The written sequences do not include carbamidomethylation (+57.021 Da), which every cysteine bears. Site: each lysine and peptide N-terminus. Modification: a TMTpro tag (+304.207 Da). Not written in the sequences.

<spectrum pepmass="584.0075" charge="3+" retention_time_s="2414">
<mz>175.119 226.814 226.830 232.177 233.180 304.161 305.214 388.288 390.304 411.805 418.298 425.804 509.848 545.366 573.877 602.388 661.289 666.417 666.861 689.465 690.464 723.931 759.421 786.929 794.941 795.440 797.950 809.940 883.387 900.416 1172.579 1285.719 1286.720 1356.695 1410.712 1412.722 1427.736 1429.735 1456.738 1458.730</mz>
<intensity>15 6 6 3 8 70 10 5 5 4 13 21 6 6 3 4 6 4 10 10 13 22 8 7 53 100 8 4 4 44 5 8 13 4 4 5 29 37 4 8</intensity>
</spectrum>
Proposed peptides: {"LKPAAGGQDER": "99%"}
Calculated monoisotopic mass: 1749.0030 Da | Precursor mass error: -1.3 ppm | Intensity explained: 41% | Bonds covered: 9 of 10 | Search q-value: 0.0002 | From protein: Lipoprotein (Bd0210, Q6MR85) | Species: Bdellovibrio bacteriovorus | Residues the ladder does not order: P3-A4
Interpreted peaks:
175.119  y1
304.161  y2
305.214  whole tag
390.304  a1
418.298  b1
425.804  b2++
509.848  b4++
545.366  b5++
573.877  b6++
602.388  b7++
661.289  y6
666.417  b8++
666.861  y10++
723.931  b9++
883.387  y9-NH3
900.416  y9

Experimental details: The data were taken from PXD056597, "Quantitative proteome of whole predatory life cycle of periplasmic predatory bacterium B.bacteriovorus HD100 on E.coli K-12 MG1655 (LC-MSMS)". The sample derives from Bdellovibrio bacteriovorus HD100. Sample details: strain: HD100 and K-12 MG1655; material: cell pellet; genotype: wild type; medium: Ca/HEPES buffer. The digestion used trypsin. The mass spectrometer was Orbitrap Fusion Lumos.